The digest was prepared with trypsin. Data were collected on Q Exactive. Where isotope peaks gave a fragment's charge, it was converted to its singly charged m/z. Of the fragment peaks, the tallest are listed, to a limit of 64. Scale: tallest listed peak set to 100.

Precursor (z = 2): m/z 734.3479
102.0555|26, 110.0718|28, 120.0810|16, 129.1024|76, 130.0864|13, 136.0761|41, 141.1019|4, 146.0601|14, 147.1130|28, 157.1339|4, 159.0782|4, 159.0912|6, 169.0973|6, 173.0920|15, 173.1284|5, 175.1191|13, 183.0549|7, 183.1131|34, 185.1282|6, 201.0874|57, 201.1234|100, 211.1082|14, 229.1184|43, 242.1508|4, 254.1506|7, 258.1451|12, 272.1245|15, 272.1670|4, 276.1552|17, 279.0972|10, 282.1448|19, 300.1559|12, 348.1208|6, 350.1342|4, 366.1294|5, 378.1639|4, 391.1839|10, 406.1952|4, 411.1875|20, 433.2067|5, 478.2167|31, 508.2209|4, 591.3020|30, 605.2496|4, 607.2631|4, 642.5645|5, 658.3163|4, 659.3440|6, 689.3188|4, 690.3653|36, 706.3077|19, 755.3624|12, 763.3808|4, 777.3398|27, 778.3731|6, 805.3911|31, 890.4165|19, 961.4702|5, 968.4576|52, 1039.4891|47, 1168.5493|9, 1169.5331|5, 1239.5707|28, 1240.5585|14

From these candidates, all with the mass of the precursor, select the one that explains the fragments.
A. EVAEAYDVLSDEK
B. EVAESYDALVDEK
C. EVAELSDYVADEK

A: EVAEAYDVLSDEK. b and y ions matched in the spectrum: 13 for A, 8 for B and 8 for C.

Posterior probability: 99%
Peaks accounted for: {"102.0555": "a1", "129.1024": "y1-H2O", "130.0864": "y1-NH3", "136.0761": "immonium Y", "147.1130": "y1", "173.0920": "int AE-CO", "201.0874": "int AE", "201.1234": "a2", "211.1082": "b2-H2O", "229.1184": "b2", "258.1451": "y2-H2O", "272.1245": "int AEA", "276.1552": "y2", "279.0972": "int YD", "282.1448": "b3-H2O", "300.1559": "b3", "350.1342": "int AYD", "378.1639": "int YDV", "391.1839": "y3", "411.1875": "b4-H2O", "478.2167": "y4", "591.3020": "y5", "690.3653": "y6", "805.3911": "y7", "968.4576": "y8", "1039.4891": "y9", "1168.5493": "y10", "1239.5707": "y11"}